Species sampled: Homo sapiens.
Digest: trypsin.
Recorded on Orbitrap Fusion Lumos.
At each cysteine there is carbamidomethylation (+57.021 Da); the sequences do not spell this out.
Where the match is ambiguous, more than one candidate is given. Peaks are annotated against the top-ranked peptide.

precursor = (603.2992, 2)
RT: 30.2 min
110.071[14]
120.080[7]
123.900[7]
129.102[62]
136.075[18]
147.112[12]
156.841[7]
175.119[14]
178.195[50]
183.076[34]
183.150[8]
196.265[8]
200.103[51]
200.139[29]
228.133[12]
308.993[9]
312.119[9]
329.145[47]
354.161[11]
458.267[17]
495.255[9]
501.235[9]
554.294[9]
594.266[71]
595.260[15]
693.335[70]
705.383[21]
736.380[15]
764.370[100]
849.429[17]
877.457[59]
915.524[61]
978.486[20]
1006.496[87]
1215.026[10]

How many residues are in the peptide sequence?
A total of 11 residues.

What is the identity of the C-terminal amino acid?
Arginine, symbol R.

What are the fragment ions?
  175.12 y1
  594.27 y5
  693.34 y6
  764.37 y7
  877.46 y8
  1006.50 y9
  200.10 b2
  329.15 b3
  183.08 b2-NH3
  312.12 b3-NH3
  495.26 b5-H2O

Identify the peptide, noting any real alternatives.
AQELAVSTCAR, 99%

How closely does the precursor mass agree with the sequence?
Theoretical m/z = 603.3008, thus error = -2.6 ppm.

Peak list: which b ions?
b2 and b3.

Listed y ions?
y1, y5, y6, y7, y8 and y9.